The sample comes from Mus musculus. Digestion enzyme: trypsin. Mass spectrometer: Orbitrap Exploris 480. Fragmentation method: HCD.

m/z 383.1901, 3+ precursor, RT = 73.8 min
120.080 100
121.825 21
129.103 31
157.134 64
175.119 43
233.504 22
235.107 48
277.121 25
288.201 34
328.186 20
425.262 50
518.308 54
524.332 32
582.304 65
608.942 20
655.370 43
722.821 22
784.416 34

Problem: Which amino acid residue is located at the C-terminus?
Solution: It is arginine (R).

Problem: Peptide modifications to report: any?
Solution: None.

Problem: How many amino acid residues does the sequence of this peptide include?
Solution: A total of 9 residues.

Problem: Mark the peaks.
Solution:
120.080  imm. F
175.119  y1
277.121  internal FE
288.201  y2
328.186  y5(2+)
425.262  y3
524.332  y4
655.370  y5
784.416  y6

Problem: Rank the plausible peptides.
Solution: TDFEMVHLR
Chance of being right: 0.99
Other candidates: none in contention

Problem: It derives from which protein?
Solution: Rab3 GTPase-activating protein catalytic subunit (Rab3gap1, Q80UJ7), residues 188 to 196.

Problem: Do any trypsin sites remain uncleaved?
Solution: Zero missed sites.

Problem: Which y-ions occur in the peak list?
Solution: y1, y2, y3, y4, y5 and y6.

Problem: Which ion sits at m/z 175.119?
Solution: For m/z 175.119, the assignment is y1: the last residue (R), charge 1+.